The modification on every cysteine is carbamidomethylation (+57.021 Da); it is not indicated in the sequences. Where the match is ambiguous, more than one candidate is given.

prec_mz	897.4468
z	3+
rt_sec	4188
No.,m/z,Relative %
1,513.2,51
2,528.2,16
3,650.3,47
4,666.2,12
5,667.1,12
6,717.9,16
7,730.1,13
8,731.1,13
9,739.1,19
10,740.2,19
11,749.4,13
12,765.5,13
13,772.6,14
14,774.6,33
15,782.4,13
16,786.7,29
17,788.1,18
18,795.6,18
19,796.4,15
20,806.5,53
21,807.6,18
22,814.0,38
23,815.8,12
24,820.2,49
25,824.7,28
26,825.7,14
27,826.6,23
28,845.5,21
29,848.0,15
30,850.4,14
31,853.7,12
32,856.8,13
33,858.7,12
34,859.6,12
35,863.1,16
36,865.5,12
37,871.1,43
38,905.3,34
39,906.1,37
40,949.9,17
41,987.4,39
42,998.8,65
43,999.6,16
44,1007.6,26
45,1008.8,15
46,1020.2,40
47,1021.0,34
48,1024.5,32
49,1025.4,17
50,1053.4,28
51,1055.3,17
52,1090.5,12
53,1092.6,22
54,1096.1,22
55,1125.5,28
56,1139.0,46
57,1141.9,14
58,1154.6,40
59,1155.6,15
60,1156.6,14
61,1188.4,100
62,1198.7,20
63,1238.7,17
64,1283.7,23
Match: LTTPTYGD[Dehydrated]LNHLVSATMSGVTTCLR (prob. 20%) or LTTPTYGDLNHLVS[Dehydrated]ATMSGVTTCLR (prob. 5%) or LTTPT[Dehydrated]YGDLNHLVSATMSGVTTCLR (prob. 5%)
Observed mass: 2689.319 Da
Assignments (best match):
* 650.3 = y5
* 749.4 = y6
* 774.6 = b15-H2O^2
* 806.5 = y7
* 807.6 = y7 13C
* 1007.6 = y19^2
* 1024.5 = y9
* 1025.4 = y9 13C
* 1125.5 = y10
* 1188.4 = y22^2
* 1238.7 = y23^2
* 1283.7 = y12

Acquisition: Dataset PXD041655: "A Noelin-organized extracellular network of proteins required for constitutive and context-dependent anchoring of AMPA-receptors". Species listed for the study: Mus musculus and Rattus norvegicus. Conditions of this sample: method: Orbitrap Elite, nanoLC-MS/MS, CID top-10, positive; genotype: wild type; treatment: affinity purification with anti-GluA1-4 antibody mix. The proteins were cleaved with trypsin. Tandem mass spectra were obtained by CID. Fragments were measured at unit resolution, so match them within 0.5 m/z.